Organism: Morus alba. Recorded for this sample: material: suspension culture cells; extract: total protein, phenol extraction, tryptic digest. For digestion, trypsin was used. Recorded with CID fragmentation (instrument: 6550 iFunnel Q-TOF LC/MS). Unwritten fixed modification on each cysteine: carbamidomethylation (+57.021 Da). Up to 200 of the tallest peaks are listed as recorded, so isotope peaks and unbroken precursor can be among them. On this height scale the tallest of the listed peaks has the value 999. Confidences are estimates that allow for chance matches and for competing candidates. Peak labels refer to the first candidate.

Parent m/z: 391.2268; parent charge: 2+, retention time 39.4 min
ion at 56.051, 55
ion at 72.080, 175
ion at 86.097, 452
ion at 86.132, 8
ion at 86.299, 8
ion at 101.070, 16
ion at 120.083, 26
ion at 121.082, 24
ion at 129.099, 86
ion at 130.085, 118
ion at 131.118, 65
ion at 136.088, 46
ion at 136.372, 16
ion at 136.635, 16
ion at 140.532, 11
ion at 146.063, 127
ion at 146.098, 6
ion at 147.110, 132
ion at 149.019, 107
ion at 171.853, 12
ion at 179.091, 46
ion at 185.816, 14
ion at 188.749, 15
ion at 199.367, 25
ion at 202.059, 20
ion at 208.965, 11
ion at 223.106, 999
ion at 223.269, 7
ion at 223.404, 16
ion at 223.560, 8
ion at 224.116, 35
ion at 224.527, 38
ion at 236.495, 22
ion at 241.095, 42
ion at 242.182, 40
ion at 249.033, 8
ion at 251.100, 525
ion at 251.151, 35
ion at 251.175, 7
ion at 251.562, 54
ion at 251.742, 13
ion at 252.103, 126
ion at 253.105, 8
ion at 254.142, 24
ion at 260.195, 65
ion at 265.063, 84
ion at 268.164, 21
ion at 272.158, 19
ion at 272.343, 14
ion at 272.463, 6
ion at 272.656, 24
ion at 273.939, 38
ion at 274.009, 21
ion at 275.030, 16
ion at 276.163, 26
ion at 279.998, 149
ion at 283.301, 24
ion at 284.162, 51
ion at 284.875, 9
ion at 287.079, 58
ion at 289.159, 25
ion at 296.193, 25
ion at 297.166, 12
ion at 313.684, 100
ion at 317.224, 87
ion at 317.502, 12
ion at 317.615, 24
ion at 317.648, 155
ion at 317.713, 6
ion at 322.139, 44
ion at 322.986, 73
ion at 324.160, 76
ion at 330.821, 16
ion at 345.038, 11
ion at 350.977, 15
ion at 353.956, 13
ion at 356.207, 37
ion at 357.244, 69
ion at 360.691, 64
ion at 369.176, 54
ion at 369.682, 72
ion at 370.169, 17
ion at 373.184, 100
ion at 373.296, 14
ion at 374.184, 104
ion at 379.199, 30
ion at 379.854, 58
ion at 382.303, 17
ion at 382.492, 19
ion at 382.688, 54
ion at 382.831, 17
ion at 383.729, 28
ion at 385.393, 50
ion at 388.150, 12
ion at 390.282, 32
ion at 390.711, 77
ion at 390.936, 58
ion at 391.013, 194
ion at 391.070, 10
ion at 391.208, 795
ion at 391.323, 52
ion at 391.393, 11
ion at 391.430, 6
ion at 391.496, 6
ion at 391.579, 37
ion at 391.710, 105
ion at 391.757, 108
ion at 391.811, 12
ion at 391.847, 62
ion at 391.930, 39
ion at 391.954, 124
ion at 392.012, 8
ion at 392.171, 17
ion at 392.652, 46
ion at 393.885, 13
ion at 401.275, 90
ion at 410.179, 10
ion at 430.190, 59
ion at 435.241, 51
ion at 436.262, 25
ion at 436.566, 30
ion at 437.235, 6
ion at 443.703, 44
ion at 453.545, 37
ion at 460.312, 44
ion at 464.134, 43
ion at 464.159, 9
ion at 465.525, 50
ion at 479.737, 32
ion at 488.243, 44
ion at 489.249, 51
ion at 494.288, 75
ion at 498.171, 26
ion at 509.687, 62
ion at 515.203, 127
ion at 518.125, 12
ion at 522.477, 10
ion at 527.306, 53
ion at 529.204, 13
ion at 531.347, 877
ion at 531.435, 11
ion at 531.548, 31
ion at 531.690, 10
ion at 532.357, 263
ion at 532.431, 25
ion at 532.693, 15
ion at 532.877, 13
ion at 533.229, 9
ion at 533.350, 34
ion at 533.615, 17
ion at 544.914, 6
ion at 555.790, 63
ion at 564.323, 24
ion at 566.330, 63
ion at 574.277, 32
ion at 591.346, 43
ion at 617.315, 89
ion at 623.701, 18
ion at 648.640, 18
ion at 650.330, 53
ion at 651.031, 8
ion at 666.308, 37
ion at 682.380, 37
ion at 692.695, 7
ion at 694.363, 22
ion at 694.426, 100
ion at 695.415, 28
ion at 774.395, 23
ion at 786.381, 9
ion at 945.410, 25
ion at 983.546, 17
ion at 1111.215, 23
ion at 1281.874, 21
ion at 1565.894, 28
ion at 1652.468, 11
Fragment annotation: 223.106 (a2), 531.347 (y5), 251.100 (b2), 86.097 (immonium L/I), 130.085 (y1-NH3), 694.426 (y6), 260.195 (y2)
Best match: SYLGTIK
Chance of being right: 0.50